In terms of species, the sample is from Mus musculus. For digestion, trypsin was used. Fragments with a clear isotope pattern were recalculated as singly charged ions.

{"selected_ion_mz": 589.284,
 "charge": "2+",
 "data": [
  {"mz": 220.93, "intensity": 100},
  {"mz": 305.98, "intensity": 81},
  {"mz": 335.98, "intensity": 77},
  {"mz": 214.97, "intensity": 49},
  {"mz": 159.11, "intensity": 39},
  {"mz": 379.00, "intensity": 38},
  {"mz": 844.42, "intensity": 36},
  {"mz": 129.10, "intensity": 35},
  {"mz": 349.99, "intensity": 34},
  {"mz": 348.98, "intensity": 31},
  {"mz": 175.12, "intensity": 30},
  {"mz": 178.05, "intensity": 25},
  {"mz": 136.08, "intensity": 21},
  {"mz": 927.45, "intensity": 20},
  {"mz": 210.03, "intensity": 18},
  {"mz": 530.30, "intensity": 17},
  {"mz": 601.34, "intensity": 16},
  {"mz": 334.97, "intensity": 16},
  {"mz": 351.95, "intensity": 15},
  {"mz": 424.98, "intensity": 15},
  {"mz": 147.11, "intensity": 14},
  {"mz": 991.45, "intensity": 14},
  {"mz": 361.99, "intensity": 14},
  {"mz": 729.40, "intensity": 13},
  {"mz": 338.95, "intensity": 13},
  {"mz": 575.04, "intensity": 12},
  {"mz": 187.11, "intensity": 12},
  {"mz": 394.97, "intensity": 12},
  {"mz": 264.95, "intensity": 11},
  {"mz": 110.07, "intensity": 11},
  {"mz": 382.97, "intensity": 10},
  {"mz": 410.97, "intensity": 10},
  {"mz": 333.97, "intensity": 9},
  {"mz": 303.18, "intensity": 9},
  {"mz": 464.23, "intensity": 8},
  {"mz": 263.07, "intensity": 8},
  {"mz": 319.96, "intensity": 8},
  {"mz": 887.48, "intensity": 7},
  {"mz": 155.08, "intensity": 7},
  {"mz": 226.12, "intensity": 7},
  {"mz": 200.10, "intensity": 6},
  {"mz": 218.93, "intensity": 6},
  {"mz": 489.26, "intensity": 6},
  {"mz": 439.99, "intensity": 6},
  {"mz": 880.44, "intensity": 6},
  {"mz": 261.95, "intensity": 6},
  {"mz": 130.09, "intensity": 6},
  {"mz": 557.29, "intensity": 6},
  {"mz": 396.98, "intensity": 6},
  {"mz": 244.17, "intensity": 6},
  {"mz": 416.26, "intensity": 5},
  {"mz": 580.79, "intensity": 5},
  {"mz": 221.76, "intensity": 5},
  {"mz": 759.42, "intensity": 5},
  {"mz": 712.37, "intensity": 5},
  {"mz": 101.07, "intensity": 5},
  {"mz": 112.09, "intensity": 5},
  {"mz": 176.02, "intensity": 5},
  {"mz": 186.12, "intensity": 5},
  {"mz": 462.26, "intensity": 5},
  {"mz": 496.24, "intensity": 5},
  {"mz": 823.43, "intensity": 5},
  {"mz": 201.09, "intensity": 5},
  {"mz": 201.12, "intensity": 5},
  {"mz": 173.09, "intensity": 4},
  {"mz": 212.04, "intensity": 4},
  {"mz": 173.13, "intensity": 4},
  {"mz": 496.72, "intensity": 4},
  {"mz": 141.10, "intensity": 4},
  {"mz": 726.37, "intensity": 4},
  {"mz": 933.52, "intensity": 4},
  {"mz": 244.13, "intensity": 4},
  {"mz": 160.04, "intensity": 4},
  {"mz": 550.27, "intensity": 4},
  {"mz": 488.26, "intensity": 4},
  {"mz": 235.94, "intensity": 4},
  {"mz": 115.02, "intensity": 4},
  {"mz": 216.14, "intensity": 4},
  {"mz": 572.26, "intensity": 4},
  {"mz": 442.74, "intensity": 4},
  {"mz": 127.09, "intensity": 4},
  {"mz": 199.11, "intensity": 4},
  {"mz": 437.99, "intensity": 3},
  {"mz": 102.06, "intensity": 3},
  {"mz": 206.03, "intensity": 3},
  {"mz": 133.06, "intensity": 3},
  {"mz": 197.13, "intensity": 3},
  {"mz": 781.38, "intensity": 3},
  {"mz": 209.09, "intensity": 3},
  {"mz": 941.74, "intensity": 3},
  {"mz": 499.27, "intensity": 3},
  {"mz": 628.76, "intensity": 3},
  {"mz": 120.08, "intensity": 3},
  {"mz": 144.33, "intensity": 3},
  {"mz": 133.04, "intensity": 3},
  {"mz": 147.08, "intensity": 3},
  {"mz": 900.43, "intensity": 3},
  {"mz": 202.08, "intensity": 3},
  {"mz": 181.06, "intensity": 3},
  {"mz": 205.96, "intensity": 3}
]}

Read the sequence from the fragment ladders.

The precursor ion at m/z 589.284 carries charge 2+, so its neutral mass is 1176.553 Da.

In the y series, reading runs from the C-terminus and begins at water plus a proton (19.018):
y1 175.12: +156.10 = R
y2 303.18: +128.06 = Q
y3 416.26: +113.08 = L/I
y4 530.30: +114.04 = N
y5 601.34: +71.04 = A
y6 729.40: +128.06 = Q
y7 844.42: +115.02 = D
y8 991.45: +147.03 = M(+15.99)
Final y -> MH+: 186.11 = a gap that fits S + V (order open)

Result: (186.11 Da)M(+15.99)DQANLQR, incomplete where a mass is shown. I and L are not distinguished.

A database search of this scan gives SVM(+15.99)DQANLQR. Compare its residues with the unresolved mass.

SV weighs 186.100, for the gap of 186.11.
Total: 1176.556 Da calculated, 1176.553 Da from the precursor.

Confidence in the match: high, 99%
Ions assigned:
y1+: 175.12
y2+: 303.18
y3+: 416.26
y4+: 530.30
y5+: 601.34
y6+: 729.40
y7+: 844.42
y8+: 991.45
y8++: 496.24
b2+: 187.11
y6-NH3+: 712.37
y8-CH4SO++: 464.23
a2+: 159.11
p-CH4SO++: 557.29
immonium Q: 101.07
immonium R-NH3: 112.09